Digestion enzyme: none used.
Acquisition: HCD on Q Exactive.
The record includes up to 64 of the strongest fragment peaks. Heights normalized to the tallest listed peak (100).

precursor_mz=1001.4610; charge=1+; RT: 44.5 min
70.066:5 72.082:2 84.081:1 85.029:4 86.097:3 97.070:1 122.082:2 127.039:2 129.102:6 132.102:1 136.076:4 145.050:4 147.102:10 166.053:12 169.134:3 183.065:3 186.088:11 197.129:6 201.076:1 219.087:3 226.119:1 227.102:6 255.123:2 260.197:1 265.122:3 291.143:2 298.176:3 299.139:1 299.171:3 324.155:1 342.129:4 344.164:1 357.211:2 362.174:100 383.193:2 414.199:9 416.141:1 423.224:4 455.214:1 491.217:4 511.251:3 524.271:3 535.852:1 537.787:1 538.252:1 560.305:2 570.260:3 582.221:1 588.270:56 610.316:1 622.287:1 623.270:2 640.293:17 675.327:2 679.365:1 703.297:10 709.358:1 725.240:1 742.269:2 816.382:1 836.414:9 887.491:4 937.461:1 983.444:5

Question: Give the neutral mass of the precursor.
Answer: From (m/z − 1.00728) × 1 we get 1000.454 Da.

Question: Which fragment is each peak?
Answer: {"70.066": "P immonium", "72.082": "V immonium", "86.097": "L/I immonium", "166.053": "y_1", "169.134": "int(PV-28)", "186.088": "b_2", "197.129": "int(PV)", "227.102": "int(PE)", "265.122": "y_2", "298.176": "y_3-64", "299.171": "b_3", "324.155": "int(PEP)", "342.129": "int(DPE)", "344.164": "y_3-18", "362.174": "y_3", "414.199": "b_4", "423.224": "int(PEPV)", "455.214": "int(IDPE)", "491.217": "y_4", "511.251": "b_5", "524.271": "y_5-64", "570.260": "y_5-18", "588.270": "y_5", "622.287": "b_6-18", "623.270": "b_6-17", "640.293": "b_6", "703.297": "y_6", "816.382": "y_7", "836.414": "b_8", "937.461": "parent-64", "983.444": "parent-18"}

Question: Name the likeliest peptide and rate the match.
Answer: GQIDPEPVM(ox)
Confidence: 99%
Next best: none close